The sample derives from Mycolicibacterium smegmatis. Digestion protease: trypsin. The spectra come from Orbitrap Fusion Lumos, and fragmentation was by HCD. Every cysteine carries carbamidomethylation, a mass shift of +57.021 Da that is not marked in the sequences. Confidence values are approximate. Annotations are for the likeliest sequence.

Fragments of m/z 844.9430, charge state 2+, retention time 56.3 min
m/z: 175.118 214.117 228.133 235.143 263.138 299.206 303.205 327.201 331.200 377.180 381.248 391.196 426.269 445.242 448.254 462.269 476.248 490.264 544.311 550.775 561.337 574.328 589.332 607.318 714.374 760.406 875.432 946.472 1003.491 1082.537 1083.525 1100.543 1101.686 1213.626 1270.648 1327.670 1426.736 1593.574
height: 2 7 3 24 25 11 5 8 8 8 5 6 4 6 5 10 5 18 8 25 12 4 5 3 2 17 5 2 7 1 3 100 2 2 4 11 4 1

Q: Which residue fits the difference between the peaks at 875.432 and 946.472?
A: The distance between the peaks is 71.040, which fits the residue mass of alanine (A), 71.037.

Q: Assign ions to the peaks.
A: y1 175.118, int VGG 214.117, int NL 228.133, a2 235.143, b2 263.138, int VGGL 327.201, a5 448.254, b5 476.248, y10 2+ 550.775, a6 561.337, y5 574.328, b6 589.332, y11 2+ 607.318, y6 760.406, y7 875.432, y8 946.472, y9 1003.491, y10-H2O 1082.537, y10-NH3 1083.525, y10 1100.543, y11 1213.626, y12 1270.648, y13 1327.670, y14 1426.736

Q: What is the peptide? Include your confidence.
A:
1. YVVGGLPGADWTANLR, 99%

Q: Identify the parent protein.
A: Cell entry (Mce) related family protein (MSMEI_1045, I7F7I0), residues 65 to 80 (other genes whose proteins hold it: 1).